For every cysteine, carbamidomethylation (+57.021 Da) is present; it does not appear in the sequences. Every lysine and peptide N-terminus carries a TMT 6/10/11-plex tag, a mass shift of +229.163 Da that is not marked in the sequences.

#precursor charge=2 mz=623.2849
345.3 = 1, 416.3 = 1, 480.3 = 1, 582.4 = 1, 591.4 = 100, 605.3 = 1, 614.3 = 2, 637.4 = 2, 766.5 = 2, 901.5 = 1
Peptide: DYEEM[+15.9949]ASR, highly likely
PTMs: oxidation on M5 | Monoisotopic mass: 1244.5546 Da | Error: +0.5 ppm | Explained intensity: 95% | Cleavages seen: 3 of 7 | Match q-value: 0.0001 | Observed mass: 1244.555 Da
Peaks accounted for: b1 = 345.3; b3 = 637.4; b4 = 766.5; y5-H2O = 591.4; parent-H2O 2+ = 614.3

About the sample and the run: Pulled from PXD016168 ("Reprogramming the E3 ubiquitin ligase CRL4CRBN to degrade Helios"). Species sampled: Homo sapiens. Sample details: run type: fraction series; strain: Jurkat; material: cells; health: T-cell acute lymphoblastic leukemia cell line; time: 4 hours; tmt channels: vehicle (DMSO) x3, ALV1 1 µM, ALV2 1 µM; fraction: 21. Enzyme used for proteolysis: trypsin. The mass spectrometer used was Orbitrap Fusion Lumos, with CID as the fragmentation method. Fragment m/z values are accurate only to about 0.5.